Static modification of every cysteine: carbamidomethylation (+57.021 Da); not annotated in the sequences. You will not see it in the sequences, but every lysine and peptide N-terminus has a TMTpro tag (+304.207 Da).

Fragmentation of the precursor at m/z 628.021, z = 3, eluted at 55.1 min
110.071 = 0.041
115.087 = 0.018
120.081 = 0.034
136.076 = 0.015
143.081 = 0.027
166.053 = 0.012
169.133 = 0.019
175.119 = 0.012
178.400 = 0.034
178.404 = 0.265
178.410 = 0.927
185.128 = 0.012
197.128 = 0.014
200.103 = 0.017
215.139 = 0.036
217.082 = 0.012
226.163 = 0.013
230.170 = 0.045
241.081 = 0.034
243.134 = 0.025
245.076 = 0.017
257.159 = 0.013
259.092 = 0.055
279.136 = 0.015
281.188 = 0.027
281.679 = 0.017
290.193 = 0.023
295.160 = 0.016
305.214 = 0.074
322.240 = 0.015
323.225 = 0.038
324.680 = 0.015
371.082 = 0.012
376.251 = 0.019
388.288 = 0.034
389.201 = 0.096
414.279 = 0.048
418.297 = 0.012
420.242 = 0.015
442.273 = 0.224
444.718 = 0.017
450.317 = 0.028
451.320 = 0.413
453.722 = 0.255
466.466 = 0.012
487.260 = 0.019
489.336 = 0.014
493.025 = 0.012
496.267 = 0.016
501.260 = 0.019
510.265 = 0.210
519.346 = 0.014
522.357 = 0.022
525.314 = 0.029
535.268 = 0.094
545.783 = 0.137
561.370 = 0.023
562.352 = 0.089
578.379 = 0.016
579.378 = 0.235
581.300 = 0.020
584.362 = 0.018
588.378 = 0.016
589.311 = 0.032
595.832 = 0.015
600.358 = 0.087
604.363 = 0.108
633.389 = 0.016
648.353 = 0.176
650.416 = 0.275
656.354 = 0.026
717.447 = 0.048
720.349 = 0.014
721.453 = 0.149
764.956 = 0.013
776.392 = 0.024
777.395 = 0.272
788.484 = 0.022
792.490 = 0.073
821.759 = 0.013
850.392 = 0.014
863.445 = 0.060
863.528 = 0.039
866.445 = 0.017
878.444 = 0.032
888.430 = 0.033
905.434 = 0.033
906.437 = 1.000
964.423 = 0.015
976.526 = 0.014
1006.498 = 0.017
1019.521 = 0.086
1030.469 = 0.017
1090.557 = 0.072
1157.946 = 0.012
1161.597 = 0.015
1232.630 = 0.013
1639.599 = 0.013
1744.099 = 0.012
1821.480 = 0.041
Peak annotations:
906.437,b5
451.320,y1
650.416,y3
777.395,b4
579.378,y2
648.353,b3
721.453,y4
535.268,b2
562.352,y2-NH3
1019.521,b6
305.214,intact tag
792.490,y5
1090.557,b7
259.092,internal-EE
863.528,y6
215.139,internal-LE-CO
241.081,internal-EE-H2O
888.430,b5-H2O
878.444,a5
143.081,internal-AA
243.134,internal-LE
290.193,y2++
561.370,y2-H2O
115.087,internal-AA-CO
281.679,y2-NH3++
200.103,internal-AQ
633.389,y3-NH3
1161.597,b8
420.242,b1
1232.630,b9
226.163,y1++
185.128,internal-LA
Proposed peptides:
#1 DDLEELAAAAQK, probability 0.99
Mods: only the fixed ones
Matched intensity: 49%
Backbone bonds with an ion: 11 of 11
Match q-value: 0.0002
Measured neutral mass: 1881.041 Da
Order not shown by the fragments: none

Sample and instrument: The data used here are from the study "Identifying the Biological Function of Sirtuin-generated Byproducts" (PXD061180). The sample was sourced from Homo sapiens. Experimental condition: strain: HCT116; material: cell lysate; extract: soluble fraction after 48-58 °C heat gradient; multiplexed treatments: water control, O-acetyl-ADP-ribose, ADP-ribose, nicotinamide, NAD, AMP (1 mM each). Proteins were subjected to digestion with trypsin. Acquisition details: instrument Orbitrap Fusion Lumos, fragmentation HCD.